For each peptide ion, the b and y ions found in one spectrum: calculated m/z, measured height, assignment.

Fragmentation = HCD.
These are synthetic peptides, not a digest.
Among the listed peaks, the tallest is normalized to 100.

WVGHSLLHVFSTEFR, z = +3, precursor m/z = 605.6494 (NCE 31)
175.119 = 9.64 = y1
286.155 = 12.43 = b2
322.187 = 26.71 = y2
465.751 = 33.23 = b8++
511.756 = 13.18 = y8++
515.285 = 7.71 = b9++
552.278 = 7.82 = y4
624.840 = 1.71 = y10++
639.310 = 35.62 = y5
668.356 = 14.92 = y11++
680.352 = 5.47 = b6
736.886 = 9.89 = y12++
765.397 = 75.98 = y13++
786.378 = 100.00 = y6
793.436 = 16.36 = b7
814.931 = 17.24 = y14++
885.446 = 44.29 = y7
930.494 = 7.21 = b8
1022.505 = 23.32 = y8
1135.589 = 13.05 = y9
1248.674 = 2.67 = y10
1335.706 = 4.58 = y11

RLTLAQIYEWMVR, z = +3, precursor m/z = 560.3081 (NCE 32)
175.119 = 20.35 = y1
274.187 = 10.81 = y2
278.184 = 12.11 = b5++
342.214 = 8.14 = b6++
371.240 = 3.94 = b3
405.228 = 16.49 = y3
442.210 = 5.17 = y6++
484.324 = 30.81 = b4
555.361 = 44.82 = b5
591.307 = 60.89 = y4
683.420 = 100.00 = b6
705.366 = 24.43 = y11++
720.350 = 63.67 = y5
796.504 = 33.06 = b7
883.413 = 90.58 = y6
959.567 = 4.06 = b8
996.497 = 22.38 = y7
1088.610 = 7.75 = b9

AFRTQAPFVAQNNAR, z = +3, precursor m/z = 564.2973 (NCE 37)
175.119 = 14.99 = y1
219.113 = 1.15 = b2
246.156 = 4.94 = y2
301.654 = 0.70 = y5++
302.664 = 1.94 = b5++
338.182 = 4.25 = b6++
360.199 = 7.77 = y3
375.214 = 5.15 = b3
386.707 = 19.02 = y7++
386.709 = 19.02 = b7++
460.241 = 3.48 = y8++
460.243 = 3.48 = b8++
474.242 = 31.98 = y4
476.262 = 3.21 = b4
508.767 = 1.58 = y9++
509.777 = 0.61 = b9++
602.300 = 41.85 = y5
604.320 = 21.19 = b5
673.338 = 100.00 = y6
675.357 = 57.96 = b6
772.406 = 43.58 = y7
772.410 = 43.58 = b7
919.474 = 63.77 = y8
919.478 = 63.77 = b8
1016.527 = 7.51 = y9
1018.547 = 4.92 = b9
1089.584 = 1.76 = b10

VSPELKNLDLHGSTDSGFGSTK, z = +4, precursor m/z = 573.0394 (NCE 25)
147.113 = 2.99 = y1
187.108 = 25.68 = b2
248.160 = 1.47 = y2
270.145 = 6.12 = y5++
298.656 = 1.13 = y6++
335.193 = 1.26 = y3
342.172 = 2.64 = y7++
392.214 = 17.90 = y4
526.287 = 1.31 = b5
539.282 = 8.50 = y5
565.285 = 2.43 = b16+++
590.765 = 2.04 = y12++
596.304 = 8.11 = y6
626.318 = 2.04 = y18+++
647.307 = 10.40 = y13++
652.354 = 1.15 = b12++
669.332 = 2.34 = y19+++
681.332 = 1.12 = b20+++
683.336 = 5.36 = y7
701.683 = 100.00 = y20+++
730.694 = 33.15 = y21+++
803.907 = 3.88 = b15++
818.384 = 3.21 = y16++
847.423 = 1.32 = b16++
875.934 = 4.17 = b17++
1043.464 = 2.63 = y11

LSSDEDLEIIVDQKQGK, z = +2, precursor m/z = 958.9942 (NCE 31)
147.113 = 7.40 = y1
201.123 = 24.16 = b2
204.134 = 16.89 = y2
332.193 = 27.39 = y3
403.182 = 11.61 = b4
460.288 = 24.23 = y4
532.225 = 11.28 = b5
588.346 = 50.83 = y5
647.252 = 37.62 = b6
703.373 = 67.77 = y6
757.907 = 4.99 = y13++
760.336 = 14.03 = b7
802.442 = 76.03 = y7
815.420 = 3.09 = y14++
858.936 = 11.94 = y15++
889.379 = 43.33 = b8
902.452 = 8.80 = y16++
915.526 = 100.00 = y8
1002.463 = 20.19 = b9
1028.610 = 69.09 = y9
1115.547 = 3.15 = b10
1157.652 = 50.29 = y10
1270.737 = 19.41 = y11
1385.763 = 13.67 = y12
1514.806 = 2.67 = y13

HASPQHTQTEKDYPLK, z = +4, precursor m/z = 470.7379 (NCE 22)
147.113 = 42.43 = y1
209.103 = 9.06 = b2
261.127 = 11.62 = b5++
296.135 = 7.91 = b3
329.656 = 34.11 = b6++
357.250 = 15.91 = y3
380.180 = 18.96 = b7++
382.221 = 11.87 = y6++
453.902 = 20.79 = y11+++
454.213 = 43.24 = b12+++
508.567 = 35.16 = b13+++
520.313 = 18.01 = y4
521.247 = 24.45 = b5
528.939 = 9.55 = y13+++
540.918 = 33.03 = b14+++
557.949 = 20.02 = y14+++
559.255 = 47.66 = b10++
578.613 = 100.00 = b15+++
581.628 = 21.89 = y15+++
611.819 = 50.78 = y10++
635.340 = 14.87 = y5
680.349 = 52.39 = y11++

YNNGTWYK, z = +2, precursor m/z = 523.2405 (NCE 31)
147.113 = 38.55 = y1
278.114 = 50.83 = b2
310.176 = 53.96 = y2
392.156 = 4.21 = b3
496.255 = 32.84 = y3
550.226 = 0.84 = b5
597.303 = 12.32 = y4
654.325 = 44.02 = y5
736.305 = 1.43 = b6
768.367 = 100.00 = y6
882.410 = 72.22 = y7

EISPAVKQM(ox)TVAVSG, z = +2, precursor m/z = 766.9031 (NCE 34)
163.071 = 100.00 = y2
243.134 = 73.54 = b2
262.140 = 22.52 = y3
330.166 = 26.71 = b3
333.177 = 9.50 = y4
498.256 = 14.16 = b5
500.760 = 7.36 = b9++
518.279 = 4.92 = y10++
597.324 = 23.75 = b6
600.818 = 9.78 = b11++
636.337 = 7.11 = b12++
853.478 = 20.06 = b8
936.482 = 8.76 = y9
1000.513 = 8.25 = b9
1035.550 = 4.54 = y10
1101.561 = 13.05 = b10
1203.640 = 8.87 = y12
1271.666 = 8.31 = b12

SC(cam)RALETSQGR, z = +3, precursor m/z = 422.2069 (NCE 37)
175.119 = 42.75 = y1
202.589 = 21.34 = b3++
232.140 = 41.67 = y2
238.108 = 8.34 = b4++
248.070 = 8.17 = b2
360.199 = 49.98 = y3
404.171 = 62.50 = b3
447.231 = 100.00 = y4
475.208 = 55.18 = b4
509.275 = 8.15 = y9++
548.279 = 74.37 = y5
588.292 = 42.75 = b5
589.291 = 21.13 = y10++
677.321 = 22.00 = y6
717.335 = 32.64 = b6
790.405 = 7.21 = y7
818.383 = 1.97 = b7

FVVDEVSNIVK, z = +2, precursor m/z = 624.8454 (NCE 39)
147.113 = 59.42 = y1
246.181 = 25.46 = y2
247.144 = 100.00 = b2
359.265 = 24.72 = y3
473.308 = 13.72 = y4
560.340 = 37.70 = y5
659.409 = 23.02 = y6
903.478 = 56.59 = y8
1002.547 = 41.16 = y9

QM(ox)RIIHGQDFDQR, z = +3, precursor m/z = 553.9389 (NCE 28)
175.119 = 7.47 = y1
303.178 = 89.26 = y2
329.689 = 1.24 = b5++
398.218 = 11.77 = b6++
418.204 = 1.75 = y3
426.729 = 3.90 = b7++
432.202 = 2.18 = b3
490.758 = 7.80 = b8++
501.723 = 10.78 = y8++
548.272 = 100.00 = b9++
565.273 = 10.42 = y4
614.807 = 2.23 = y10++
658.370 = 10.60 = b5
679.320 = 46.12 = b11++
795.429 = 6.71 = b6
808.358 = 6.39 = y6
865.380 = 29.27 = y7

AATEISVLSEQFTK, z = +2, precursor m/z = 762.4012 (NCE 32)
143.081 = 18.19 = b2
147.113 = 9.76 = y1
244.129 = 27.95 = b3
248.160 = 16.52 = y2
373.172 = 41.89 = b4
395.229 = 27.83 = y3
426.727 = 0.32 = y7++
476.261 = 0.79 = y8++
486.256 = 8.26 = b5
523.287 = 21.41 = y4
573.288 = 4.79 = b6
576.319 = 0.37 = y10++
652.330 = 16.33 = y5
672.356 = 2.12 = b7
739.362 = 60.89 = y6
785.440 = 0.94 = b8
852.446 = 63.33 = y7
951.515 = 28.78 = y8
1038.547 = 100.00 = y9
1151.631 = 28.93 = y10
1280.673 = 7.05 = y11
1381.721 = 2.72 = y12